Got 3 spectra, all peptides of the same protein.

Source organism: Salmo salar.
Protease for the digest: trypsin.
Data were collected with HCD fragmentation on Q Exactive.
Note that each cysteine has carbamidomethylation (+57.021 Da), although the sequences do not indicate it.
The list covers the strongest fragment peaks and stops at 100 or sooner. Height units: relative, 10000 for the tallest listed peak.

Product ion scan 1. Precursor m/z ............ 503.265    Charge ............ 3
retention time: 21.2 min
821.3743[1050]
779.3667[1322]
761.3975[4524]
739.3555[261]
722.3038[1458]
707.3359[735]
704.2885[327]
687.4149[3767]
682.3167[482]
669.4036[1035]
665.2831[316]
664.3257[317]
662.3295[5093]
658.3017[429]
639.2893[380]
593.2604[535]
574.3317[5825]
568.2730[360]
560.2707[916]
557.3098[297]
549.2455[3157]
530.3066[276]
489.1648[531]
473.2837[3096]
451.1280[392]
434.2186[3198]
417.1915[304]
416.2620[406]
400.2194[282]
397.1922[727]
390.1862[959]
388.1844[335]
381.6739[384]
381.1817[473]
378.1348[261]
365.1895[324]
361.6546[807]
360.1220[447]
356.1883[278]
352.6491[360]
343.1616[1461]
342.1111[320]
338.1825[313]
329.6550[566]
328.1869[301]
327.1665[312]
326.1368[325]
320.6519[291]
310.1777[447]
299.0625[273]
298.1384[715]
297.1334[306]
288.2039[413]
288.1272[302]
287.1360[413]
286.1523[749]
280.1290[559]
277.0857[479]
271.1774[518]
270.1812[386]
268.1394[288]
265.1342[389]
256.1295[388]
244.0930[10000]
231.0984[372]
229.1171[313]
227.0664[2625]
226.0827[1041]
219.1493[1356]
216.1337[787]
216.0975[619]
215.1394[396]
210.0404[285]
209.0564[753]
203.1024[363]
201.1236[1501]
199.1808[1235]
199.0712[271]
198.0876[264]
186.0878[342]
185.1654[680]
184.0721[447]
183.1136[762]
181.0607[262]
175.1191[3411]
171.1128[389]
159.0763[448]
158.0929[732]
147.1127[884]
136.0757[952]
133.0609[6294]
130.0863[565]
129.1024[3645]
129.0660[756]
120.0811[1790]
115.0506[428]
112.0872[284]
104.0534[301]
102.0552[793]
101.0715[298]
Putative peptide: SKETM[+15.9949]EVLTGQIR
Estimated probability: 99%
Annotation:
- 574.3317: y5
- 687.4149: y6
- 175.1191: y1
- 473.2837: y4
- 722.3038: b6
- 821.3743: b7
- 669.4036: y6-H2O
- 361.6546: b6++
- 102.0552: immonium E
- 216.1337: b2
- 158.0929: y1-NH3
- 593.2604: b5
- 271.1774: y2-NH3
- 360.1220: internal-ETM[+15.9949]-H2O
- 658.3017: b6-CH4SO
- 288.2039: y2
- 287.1360: internal-TGQ
- 416.2620: y3
- 352.6491: b6-H2O++
- 704.2885: b6-H2O
- 327.1665: b3-H2O
- 297.1334: b5++
- 288.1272: b5-H2O++
- 104.0534: immonium M
- 101.0715: immonium Q
- 557.3098: y5-NH3
- 112.0872: immonium R-NH3
- 400.2194: internal-LTGQ
- 378.1348: internal-ETM[+15.9949]
Probable co-eluting peptide: DQVIDMQR/2 at m/z 502.74, with b2 244.0930, b3 343.1616, y3 434.2186, y4 549.2455, y5 662.3295, y6 761.3975

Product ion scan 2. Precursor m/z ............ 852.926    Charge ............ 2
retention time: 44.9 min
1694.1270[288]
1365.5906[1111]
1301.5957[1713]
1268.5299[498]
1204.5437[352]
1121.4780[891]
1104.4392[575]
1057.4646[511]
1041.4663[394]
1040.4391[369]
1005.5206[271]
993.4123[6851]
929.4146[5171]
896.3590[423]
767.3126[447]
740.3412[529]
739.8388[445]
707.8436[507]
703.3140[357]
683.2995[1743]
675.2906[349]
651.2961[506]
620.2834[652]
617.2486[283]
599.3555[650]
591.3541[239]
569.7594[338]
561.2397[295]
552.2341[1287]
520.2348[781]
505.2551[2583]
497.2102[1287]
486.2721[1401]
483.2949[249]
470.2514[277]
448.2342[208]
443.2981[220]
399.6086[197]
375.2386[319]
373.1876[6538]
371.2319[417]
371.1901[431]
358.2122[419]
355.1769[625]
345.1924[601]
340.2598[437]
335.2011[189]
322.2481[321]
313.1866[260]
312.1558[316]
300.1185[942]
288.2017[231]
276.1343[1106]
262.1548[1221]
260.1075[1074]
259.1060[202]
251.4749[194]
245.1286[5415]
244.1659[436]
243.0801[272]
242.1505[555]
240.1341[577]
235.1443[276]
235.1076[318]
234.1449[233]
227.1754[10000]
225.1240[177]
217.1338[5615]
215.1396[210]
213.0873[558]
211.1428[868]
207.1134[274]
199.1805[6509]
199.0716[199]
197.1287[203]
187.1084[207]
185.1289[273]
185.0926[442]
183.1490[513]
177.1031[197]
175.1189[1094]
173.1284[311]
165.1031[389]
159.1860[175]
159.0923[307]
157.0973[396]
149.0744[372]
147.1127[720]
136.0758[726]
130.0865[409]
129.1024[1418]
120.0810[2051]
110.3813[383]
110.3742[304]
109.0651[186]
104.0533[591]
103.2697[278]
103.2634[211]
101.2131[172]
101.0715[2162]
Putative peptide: LLLPFQPEM[+15.9949]DGCIR
Estimated probability: 99%
Annotation:
- 227.1754: b2
- 993.4123: y8
- 373.1876: internal-PFQ
- 199.1805: a2
- 217.1338: internal-PF-CO
- 245.1286: internal-PF
- 929.4146: y8-CH4SO
- 505.2551: y4
- 101.0715: immonium Q
- 120.0810: immonium F
- 683.2995: y11++
- 1301.5957: y11-CH4SO
- 486.2721: internal-LPFQ
- 497.2102: y8++
- 552.2341: y9-H2O++
- 1365.5906: y11
- 276.1343: internal-FQ
- 175.1189: y1
- 1121.4780: y9
- 211.1428: internal-LP
- 620.2834: y5
- 104.0533: immonium M
- 1104.4392: y9-NH3
- 740.3412: y12++ M+1
- 183.1490: internal-LP-CO
- 707.8436: y12-CH4SO++
- 651.2961: y11-CH4SO++
- 1268.5299: y10
- 767.3126: y6
- 739.8388: y12++
- 340.2598: b3
- 896.3590: y7
- 358.2122: internal-LPF
- 703.3140: y6-CH4SO
- 1204.5437: y10-CH4SO
- 322.2481: b3-H2O
- 561.2397: y9++
- 288.2017: y2
- 448.2342: y3

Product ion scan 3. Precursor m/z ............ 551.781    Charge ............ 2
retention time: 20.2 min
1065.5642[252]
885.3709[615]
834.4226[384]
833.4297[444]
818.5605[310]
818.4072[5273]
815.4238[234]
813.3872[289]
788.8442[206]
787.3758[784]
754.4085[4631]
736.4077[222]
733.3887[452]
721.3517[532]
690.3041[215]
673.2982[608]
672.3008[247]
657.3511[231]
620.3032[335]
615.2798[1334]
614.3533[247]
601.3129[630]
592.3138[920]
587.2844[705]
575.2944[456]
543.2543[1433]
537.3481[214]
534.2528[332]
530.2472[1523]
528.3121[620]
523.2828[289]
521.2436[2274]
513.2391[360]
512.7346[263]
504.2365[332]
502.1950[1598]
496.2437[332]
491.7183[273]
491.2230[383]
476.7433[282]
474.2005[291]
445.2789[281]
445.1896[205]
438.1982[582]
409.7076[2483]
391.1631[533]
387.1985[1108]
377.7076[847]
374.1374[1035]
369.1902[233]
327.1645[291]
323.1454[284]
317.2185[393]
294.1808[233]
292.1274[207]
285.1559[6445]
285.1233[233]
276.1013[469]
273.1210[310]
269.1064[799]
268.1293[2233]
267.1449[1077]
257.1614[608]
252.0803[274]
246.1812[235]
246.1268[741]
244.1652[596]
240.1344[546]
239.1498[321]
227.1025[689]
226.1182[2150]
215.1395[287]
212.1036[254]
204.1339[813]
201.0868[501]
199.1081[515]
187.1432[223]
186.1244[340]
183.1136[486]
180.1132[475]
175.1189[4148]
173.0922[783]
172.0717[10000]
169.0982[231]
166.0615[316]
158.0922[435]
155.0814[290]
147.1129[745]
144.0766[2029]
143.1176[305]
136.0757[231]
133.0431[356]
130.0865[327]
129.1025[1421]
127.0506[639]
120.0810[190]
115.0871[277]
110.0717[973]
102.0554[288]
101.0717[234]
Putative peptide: NGIPEM[+15.9949]QIGK
Estimated probability: 99%
Annotation:
- 172.0717: b2
- 285.1559: b3
- 818.4072: y7
- 754.4085: y7-CH4SO
- 409.7076: y7++
- 268.1293: b3-NH3
- 144.0766: a2
- 502.1950: internal-PEM[+15.9949]Q
- 129.1025: y1-H2O
- 615.2798: internal-PEM[+15.9949]QI
- 267.1449: b3-H2O
- 374.1374: internal-PEM[+15.9949]
- 592.3138: y5
- 377.7076: y7-CH4SO++
- 204.1339: y2
- 147.1129: y1
- 227.1025: internal-PE
- 528.3121: y5-CH4SO
- 257.1614: a3
- 721.3517: y6
- 199.1081: internal-PE-CO
- 276.1013: internal-M[+15.9949]Q
- 317.2185: y3
- 186.1244: y2-H2O
- 130.0865: y1-NH3
- 102.0554: immonium E
- 445.2789: y4
- 672.3008: internal-PEM[+15.9949]QIG
- 101.0717: immonium Q

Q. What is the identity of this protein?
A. Sex hormone-binding globulin (shbg, A0A1S3N6W1).

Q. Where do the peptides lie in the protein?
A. NGIPEMQIGK (101-110), SKETMEVLTGQIR (156-168), LLLPFQPEMDGCIR (181-194).

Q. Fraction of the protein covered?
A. 37/397 residues (9%).